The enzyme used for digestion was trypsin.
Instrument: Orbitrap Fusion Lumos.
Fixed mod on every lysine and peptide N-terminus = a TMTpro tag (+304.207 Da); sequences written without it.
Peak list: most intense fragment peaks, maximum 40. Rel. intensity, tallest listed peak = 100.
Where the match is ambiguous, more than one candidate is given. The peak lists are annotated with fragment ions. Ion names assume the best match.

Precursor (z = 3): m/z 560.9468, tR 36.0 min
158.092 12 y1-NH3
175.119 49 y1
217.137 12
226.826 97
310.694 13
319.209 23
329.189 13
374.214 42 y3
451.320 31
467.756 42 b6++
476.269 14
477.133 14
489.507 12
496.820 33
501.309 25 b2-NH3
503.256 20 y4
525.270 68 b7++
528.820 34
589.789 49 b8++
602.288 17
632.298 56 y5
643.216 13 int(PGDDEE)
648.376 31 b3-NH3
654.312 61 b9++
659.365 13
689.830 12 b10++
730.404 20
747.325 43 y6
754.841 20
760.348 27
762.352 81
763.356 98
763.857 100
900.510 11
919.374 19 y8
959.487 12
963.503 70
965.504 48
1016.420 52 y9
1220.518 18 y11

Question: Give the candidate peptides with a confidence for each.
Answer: RGFPGDDEEAQR
Certainty: 0.99

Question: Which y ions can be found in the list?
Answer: y1, y3, y4, y5, y6, y8, y9 and y11.

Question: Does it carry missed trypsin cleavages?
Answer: The chain stayed uncut after R1, which makes 1.

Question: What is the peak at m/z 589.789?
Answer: At m/z 589.789 the ion is b8++, which denotes the first 8 residues (RGFPGDDE), charge 2+.

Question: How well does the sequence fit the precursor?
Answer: Theory gives m/z 560.9469; the error is then -0.1 ppm.